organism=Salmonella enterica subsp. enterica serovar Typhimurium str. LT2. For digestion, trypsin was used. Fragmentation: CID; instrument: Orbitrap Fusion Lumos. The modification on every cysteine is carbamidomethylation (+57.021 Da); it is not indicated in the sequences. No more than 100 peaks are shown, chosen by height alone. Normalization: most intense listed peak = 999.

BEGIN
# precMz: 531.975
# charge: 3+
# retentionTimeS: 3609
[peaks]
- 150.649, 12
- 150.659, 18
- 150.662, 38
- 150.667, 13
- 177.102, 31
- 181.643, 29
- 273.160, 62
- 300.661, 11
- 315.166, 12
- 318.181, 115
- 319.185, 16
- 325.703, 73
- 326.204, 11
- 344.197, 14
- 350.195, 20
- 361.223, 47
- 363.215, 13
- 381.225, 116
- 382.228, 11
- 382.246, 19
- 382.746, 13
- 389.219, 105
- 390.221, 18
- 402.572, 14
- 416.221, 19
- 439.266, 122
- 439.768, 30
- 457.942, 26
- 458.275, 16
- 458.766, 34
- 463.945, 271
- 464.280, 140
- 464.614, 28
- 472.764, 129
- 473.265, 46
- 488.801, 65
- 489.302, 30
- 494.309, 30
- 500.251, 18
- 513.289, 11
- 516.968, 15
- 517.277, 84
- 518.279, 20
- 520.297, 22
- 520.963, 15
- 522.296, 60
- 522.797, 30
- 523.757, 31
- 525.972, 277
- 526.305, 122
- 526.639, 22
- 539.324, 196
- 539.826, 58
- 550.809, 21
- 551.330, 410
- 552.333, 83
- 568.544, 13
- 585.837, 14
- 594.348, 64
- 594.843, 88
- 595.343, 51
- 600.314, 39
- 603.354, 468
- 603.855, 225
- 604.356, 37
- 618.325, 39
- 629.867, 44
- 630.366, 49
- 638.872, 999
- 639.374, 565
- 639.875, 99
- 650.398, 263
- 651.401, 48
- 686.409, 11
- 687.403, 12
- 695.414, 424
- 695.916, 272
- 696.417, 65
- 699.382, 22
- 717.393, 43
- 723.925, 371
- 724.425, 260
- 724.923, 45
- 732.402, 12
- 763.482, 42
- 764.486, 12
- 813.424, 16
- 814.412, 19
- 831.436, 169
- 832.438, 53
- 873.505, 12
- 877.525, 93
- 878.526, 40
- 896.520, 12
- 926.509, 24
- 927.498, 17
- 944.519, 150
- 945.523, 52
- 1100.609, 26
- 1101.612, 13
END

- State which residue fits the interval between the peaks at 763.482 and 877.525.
  It works out to 114.043, which fits asparagine (N) (residue mass 114.043).

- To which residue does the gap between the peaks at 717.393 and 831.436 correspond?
  Between the peaks lies a gap of 114.043, matching asparagine (N), for which the residue mass is 114.043.

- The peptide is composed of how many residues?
  Its length is 15 residues.

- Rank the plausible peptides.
  1. FGLAQTVNIVGLPHK: high, 99%

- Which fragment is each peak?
  y3 381.225
y4 494.309
y5 551.330
y6 650.398
y6++ 325.703
y7 763.482
y7++ 382.246
y8 877.525
y8++ 439.266
y9++ 488.801
y10++ 539.324
y11++ 603.354
y12++ 638.872
y13++ 695.414
y13+++ 463.945
y14++ 723.925
b3 318.181
b4 389.219
b5 517.277
b6 618.325
b7 717.393
b8 831.436
b9 944.519
b11 1100.609
y3-H2O 363.215
y11-H2O++ 594.348
y11-NH3++ 594.843
y12-H2O++ 629.867
y13-H2O++ 686.409
b5-NH3 500.251
b6-H2O 600.314
b7-H2O 699.382
b8-H2O 813.424
b8-NH3 814.412
b9-H2O 926.509
b9-NH3 927.498
a2 177.102
a4 361.223
precursor-H2O+++ 525.972
internal TVN 315.166
b3 isotope 319.185
y6++ isotope 326.204
y3 isotope 382.228
y7++ isotope 382.746
b4 isotope 390.221
y8++ isotope 439.768
y13+++ isotope 464.280
y13+++ 2nd isotope 464.614
y9++ isotope 489.302
b5 isotope 518.279
precursor-H2O+++ isotope 526.305
precursor-H2O+++ 2nd isotope 526.639
y10++ isotope 539.826
y5 isotope 552.333
y11-NH3++ isotope 595.343
y11++ isotope 603.855
y11++ 2nd isotope 604.356
y12-H2O++ isotope 630.366
y12++ isotope 639.374
y12++ 2nd isotope 639.875
y6 isotope 651.401
y13++ isotope 695.916
y13++ 2nd isotope 696.417
y14++ isotope 724.425
y14++ 2nd isotope 724.923
y7 isotope 764.486
b8 isotope 832.438
y8 isotope 878.526
b9 isotope 945.523
b11 isotope 1101.612